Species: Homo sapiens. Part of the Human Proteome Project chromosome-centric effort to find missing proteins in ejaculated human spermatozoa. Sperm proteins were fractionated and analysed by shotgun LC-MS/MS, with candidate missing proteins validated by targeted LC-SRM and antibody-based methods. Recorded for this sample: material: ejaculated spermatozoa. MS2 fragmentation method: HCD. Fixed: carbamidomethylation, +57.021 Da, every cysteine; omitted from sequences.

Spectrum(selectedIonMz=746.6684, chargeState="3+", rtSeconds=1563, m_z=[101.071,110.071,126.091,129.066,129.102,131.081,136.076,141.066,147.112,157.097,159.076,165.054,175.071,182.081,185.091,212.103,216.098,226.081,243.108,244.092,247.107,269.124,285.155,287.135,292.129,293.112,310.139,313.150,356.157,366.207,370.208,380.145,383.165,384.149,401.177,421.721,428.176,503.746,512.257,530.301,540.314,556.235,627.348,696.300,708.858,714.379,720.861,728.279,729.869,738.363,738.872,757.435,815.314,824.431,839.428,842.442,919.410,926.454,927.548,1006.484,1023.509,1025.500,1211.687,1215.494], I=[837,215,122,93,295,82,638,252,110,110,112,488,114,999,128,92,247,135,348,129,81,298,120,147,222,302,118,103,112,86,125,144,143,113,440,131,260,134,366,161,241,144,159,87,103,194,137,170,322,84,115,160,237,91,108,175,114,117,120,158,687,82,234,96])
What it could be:
1. GTQNPSQ[Deamidated]DQGNSPSGKGISSQY (45%)
2. GTQNPSQDQGN[Deamidated]SPSGKGISSQY (25%)
3. GTQNPSQDQ[Deamidated]GNSPSGKGISSQY (20%)
From protein: Semenogelin-1 (SEMG1, P04279); Residues: 138-159
Peak annotations, assuming the first: y1 = 182.081, y2 = 310.139, y8 = 839.428, y9 = 926.454, y10 = 1023.509, y10++ = 512.257, y18++ = 919.410, b2 = 159.076, b3 = 287.135, b4 = 401.177, b12 = 1215.494, y2-H2O = 292.129, y2-NH3 = 293.112, y3-NH3 = 380.145, y10-NH3 = 1006.484, y10-NH3++ = 503.746, b2-H2O = 141.066, b3-H2O = 269.124, b4-H2O = 383.165, b4-NH3 = 384.149, b7-H2O = 696.300, a2 = 131.081, internal PS-CO = 157.097, internal SS = 175.071, internal PS = 185.091, internal NP = 212.103, internal SQ = 216.098, internal QN = 243.108, internal DQ = 244.092, internal GNSP = 356.157, internal PSGK = 370.208, internal NPSQ[Deamidated] = 428.176, internal PSGKGI = 540.314, immonium Q = 101.071, immonium Y = 136.076